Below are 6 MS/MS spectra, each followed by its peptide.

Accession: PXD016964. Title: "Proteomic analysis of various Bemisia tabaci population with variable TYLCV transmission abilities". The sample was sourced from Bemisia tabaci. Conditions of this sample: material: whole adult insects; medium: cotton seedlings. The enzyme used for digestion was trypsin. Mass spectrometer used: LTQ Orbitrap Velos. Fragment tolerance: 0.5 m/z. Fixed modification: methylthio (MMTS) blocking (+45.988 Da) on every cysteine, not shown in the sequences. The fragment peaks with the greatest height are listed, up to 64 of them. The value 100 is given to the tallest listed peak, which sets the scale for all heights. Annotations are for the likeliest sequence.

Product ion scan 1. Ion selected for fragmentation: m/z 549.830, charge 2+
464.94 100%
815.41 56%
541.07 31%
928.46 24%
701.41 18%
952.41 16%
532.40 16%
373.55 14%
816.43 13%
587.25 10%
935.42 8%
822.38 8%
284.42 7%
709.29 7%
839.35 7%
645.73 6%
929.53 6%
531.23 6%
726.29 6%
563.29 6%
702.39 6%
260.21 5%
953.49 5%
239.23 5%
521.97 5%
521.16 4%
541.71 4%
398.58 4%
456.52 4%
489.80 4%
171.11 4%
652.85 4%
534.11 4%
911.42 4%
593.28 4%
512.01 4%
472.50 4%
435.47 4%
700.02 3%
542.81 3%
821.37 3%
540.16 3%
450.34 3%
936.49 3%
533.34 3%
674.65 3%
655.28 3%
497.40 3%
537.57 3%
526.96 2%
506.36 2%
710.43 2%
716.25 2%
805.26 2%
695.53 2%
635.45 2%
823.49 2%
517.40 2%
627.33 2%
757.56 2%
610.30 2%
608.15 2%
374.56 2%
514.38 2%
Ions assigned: 260.21: y(2), 373.55: y(3), 587.25: y(5), 701.41: y(6), 815.41: y(7), 928.46: y(8), 464.94: y(8)++, 171.11: b(2), 627.33: b(6), 726.29: b(7), 839.35: b(8), 952.41: b(9), 911.42: y(8)-NH3, 610.30: b(6)-NH3, 709.29: b(7)-NH3, 821.37: b(8)-H2O, 822.38: b(8)-NH3, 935.42: b(9)-NH3, 541.07: p-H2O++, 374.56: y(3) isotope, 702.39: y(6) isotope, 710.43: b(7)-NH3 isotope, 816.43: y(7) isotope, 823.49: b(8)-NH3 isotope, 929.53: y(8) isotope, 936.49: b(9)-NH3 isotope, 953.49: b(9) isotope
Top hit: GLLNNDVLLK, confident, 99%
Formula: C49H87N13O15
Protein match: F-actin-capping protein subunit alpha (BEMITA_LOCUS1197, A0A9P0A063)
Location: 39-48

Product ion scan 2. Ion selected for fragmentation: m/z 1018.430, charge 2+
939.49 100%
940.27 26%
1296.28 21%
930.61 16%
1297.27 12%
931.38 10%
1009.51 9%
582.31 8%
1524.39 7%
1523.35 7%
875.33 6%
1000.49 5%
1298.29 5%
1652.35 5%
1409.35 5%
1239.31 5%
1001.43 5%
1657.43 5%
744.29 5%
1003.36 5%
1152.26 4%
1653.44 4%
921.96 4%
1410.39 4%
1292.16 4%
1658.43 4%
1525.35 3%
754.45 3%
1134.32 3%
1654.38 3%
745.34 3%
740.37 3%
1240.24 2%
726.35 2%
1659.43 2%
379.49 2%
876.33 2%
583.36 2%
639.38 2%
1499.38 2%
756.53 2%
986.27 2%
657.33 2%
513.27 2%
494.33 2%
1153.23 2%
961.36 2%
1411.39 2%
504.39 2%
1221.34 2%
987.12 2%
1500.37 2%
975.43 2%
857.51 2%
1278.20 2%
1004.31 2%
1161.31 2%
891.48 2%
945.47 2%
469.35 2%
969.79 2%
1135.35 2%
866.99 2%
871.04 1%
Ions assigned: 744.29: y(6), 875.33: y(7), 1003.36: y(8), 1152.26: y(9), 1239.31: y(10), 1296.28: y(11), 1409.35: y(12), 1523.35: y(13), 1652.35: y(14), 939.49: y(16)++, 740.37: b(7), 1161.31: b(11), 1657.43: b(15), 986.27: y(8)-NH3, 1134.32: y(9)-H2O, 1524.39: b(14)-H2O, 930.61: y(16)-H2O++ or y(16)-NH3++, 1009.51: p-H2O++, 745.34: y(6) isotope, 876.33: y(7) isotope, 1004.31: y(8) isotope, 1153.23: y(9) isotope, 1240.24: y(10) isotope, 1297.27: y(11) isotope, 1410.39: y(12) isotope, 1653.44: y(14) isotope, 1658.43: b(15) isotope
Top hit: SAPKENLGSCQMSYDTMK, confident, 99%
Formula: C82H134N22O30S4

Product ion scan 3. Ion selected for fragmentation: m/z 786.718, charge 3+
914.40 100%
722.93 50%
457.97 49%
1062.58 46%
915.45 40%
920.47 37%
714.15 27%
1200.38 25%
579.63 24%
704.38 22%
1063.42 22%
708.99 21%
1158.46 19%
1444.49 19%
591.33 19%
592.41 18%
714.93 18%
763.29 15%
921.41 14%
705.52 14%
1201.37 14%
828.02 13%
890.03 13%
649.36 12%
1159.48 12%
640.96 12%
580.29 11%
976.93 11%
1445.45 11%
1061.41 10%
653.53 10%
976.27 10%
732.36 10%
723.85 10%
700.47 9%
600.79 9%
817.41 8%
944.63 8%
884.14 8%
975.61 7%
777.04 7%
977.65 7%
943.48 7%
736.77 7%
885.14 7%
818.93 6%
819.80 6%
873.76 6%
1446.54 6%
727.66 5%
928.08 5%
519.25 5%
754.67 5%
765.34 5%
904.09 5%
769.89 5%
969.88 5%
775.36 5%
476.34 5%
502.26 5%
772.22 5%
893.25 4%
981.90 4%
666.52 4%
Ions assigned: 476.34: y(4), 591.33: y(5), 704.38: y(6), 817.41: y(7), 914.40: y(8), 457.97: y(8)++, 1061.41: y(9), 1158.46: y(10), 579.63: y(10)++, 653.53: y(11)++, 920.47: y(16)++, 976.93: y(17)++, 1062.58: y(19)++, 519.25: b(5), 1200.38: b(11), 600.79: b(11)++, 649.36: b(12)++, 1444.49: b(13), 722.93: b(13)++, 828.02: b(15)++, 502.26: b(5)-NH3, 818.93: b(15)-H2O++, 763.29: y(20)+++ or b(14)-NH3++, 915.45: y(8) isotope, 1159.48: y(10) isotope, 1201.37: b(11) isotope, 1445.45: b(13) isotope
Top hit: AYGNLPHEGNFPFPIIDDVSR, confident, 99%
Formula: C108H156N28O32
Protein match: 1-Cys peroxiredoxin (BEMITA_LOCUS11202, A0A9P0AJ89)
Location: 84-104

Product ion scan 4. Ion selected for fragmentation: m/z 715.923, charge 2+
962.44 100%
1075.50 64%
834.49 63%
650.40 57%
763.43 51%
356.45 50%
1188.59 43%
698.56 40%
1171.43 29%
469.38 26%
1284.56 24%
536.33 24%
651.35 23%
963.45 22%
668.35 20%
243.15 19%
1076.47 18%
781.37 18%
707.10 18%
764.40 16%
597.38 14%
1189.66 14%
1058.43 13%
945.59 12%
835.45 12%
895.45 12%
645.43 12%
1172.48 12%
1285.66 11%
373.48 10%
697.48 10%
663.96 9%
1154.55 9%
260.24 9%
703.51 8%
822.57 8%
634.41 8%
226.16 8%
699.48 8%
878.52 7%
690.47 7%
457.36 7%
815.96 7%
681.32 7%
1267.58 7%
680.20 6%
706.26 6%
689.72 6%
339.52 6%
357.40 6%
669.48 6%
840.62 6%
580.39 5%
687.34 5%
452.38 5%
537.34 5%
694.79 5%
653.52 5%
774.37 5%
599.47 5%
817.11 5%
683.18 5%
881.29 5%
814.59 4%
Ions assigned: 260.24: y(2), 373.48: y(3), 536.33: y(4), 650.40: y(5), 763.43: y(6), 834.49: y(7), 962.44: y(8), 1075.50: y(9), 1188.59: y(10), 243.15: b(2), 356.45: b(3), 469.38: b(4), 597.38: b(5), 668.35: b(6), 781.37: b(7), 895.45: b(8), 1058.43: b(9), 1171.43: b(10), 1284.56: b(11), 945.59: y(8)-NH3, 226.16: b(2)-NH3, 452.38: b(4)-NH3, 580.39: b(5)-NH3, 878.52: b(8)-NH3, 1154.55: b(10)-NH3, 1267.58: b(11)-NH3, 707.10: p-H2O++, 357.40: b(3) isotope, 537.34: y(4) isotope, 669.48: b(6) isotope, 835.45: y(7) isotope, 963.45: y(8) isotope, 1076.47: y(9) isotope, 1172.48: b(10) isotope, 1189.66: y(10) isotope, 1285.66: b(11) isotope
Top hit: NQLLQALNYLIK, confident, 99%
Formula: C66H111N17O18
Protein match: mRNA-decapping enzyme C-terminal domain-containing protein (BEMITA_LOCUS465, A0A9P0EVG5)
Location: 422-433

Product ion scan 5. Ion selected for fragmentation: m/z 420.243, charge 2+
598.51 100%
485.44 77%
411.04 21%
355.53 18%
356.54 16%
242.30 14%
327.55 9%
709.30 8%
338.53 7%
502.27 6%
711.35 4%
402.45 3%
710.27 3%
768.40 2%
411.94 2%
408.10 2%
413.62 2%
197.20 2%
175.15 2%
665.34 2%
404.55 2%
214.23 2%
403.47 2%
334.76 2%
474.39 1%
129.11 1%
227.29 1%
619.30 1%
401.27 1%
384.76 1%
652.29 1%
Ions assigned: 485.44: y(3), 598.51: y(4), 711.35: y(5), 768.40: y(6), 242.30: b(3), 355.53: b(4), 502.27: b(5), 411.04: p-H2O++
Top hit: AGIIFYR, confident, 99%
Formula: C41H62N10O9
Protein match: Serine hydroxymethyltransferase (BEMITA_LOCUS12889, A0A7S5HGG8)
Location: 259-265

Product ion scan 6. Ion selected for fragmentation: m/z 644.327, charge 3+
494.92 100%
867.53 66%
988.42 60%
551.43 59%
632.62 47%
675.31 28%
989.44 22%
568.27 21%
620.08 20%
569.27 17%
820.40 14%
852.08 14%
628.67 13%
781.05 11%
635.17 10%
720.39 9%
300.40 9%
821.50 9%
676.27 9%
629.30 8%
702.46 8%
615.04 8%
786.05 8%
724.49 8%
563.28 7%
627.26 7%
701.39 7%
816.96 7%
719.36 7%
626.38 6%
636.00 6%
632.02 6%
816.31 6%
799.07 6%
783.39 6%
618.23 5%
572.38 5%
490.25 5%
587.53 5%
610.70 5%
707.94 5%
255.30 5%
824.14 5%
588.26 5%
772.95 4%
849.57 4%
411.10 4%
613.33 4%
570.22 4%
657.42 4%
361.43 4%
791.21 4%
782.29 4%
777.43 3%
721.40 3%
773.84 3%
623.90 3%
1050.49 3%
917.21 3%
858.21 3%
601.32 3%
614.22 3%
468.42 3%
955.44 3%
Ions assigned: 490.25: y(4), 618.23: y(5), 675.31: y(6), 724.49: y(13)++, 781.05: y(14)++, 852.08: y(16)++, 568.27: y(16)+++, 300.40: b(3), 613.33: b(6), 955.44: b(9), 572.38: b(11)++, 628.67: b(12)++, 786.05: b(15)++, 620.08: b(12)-H2O++, 676.27: y(6) isotope
Top hit: DLAALEDKVSTLGQEADR, confident, 99%
Formula: C80H135N23O32
Protein match: SH3 domain-containing protein (BEMITA_LOCUS3371, A0A9P0CBB6)
Location: 386-403